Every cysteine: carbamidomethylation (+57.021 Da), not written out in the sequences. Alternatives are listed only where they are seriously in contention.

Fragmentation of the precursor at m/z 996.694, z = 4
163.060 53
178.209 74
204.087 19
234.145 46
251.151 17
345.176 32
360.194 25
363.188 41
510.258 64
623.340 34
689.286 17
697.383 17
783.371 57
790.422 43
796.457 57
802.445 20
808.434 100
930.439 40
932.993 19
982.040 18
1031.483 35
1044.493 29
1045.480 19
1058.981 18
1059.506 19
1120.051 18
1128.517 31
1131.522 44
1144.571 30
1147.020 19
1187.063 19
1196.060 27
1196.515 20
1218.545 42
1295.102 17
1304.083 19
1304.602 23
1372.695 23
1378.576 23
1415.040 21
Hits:
- DKADCVQTLLLDQQHM(+15.99)FGSSVTDCSSNFCLFESK - 90%
PTMs: oxidation on M16; Elemental formula: C167H259N45O60S4; Theoretical neutral mass: 3982.7482 Da; Intensity explained: 47%; Bonds covered: 15 of 33; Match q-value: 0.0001; Neutral mass: 3982.747 Da
Explained peaks:
163.060 53 ?
178.209 74 ?
204.087 19 ?
234.145 46 y2
251.151 17 ?
345.176 32 y3-H2O
360.194 25 ?
363.188 41 y3
510.258 64 y4
623.340 34 y5
689.286 17 b6
697.383 17 ?
783.371 57 y6
790.422 43 ?
796.457 57 ?
802.445 20 ?
808.434 100 ?
930.439 40 y7
932.993 19 ?
982.040 18 ?
1031.483 35 b9
1044.493 29 y8
1045.480 19 ?
1058.981 18 b18 2+
1059.506 19 ?
1120.051 18 ?
1128.517 31 ?
1131.522 44 y9
1144.571 30 b10
1147.020 19 ?
1187.063 19 b21-NH3 2+
1196.060 27 ?
1196.515 20 ?
1218.545 42 y10
1295.102 17 b23-NH3 2+
1304.083 19 ?
1304.602 23 ?
1372.695 23 b12
1378.576 23 y11
1415.040 21 ?

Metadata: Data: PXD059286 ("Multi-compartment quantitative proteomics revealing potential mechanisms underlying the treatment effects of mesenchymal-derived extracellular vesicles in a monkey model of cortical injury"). Organism of origin: Macaca mulatta. The sample: material: depleted plasma; health: cortical injury of primary motor cortex; time: 14 days after injury (before second infusion). Protease used: trypsin. The fragmentation method was HCD, and the measurements were made on Orbitrap Fusion Lumos.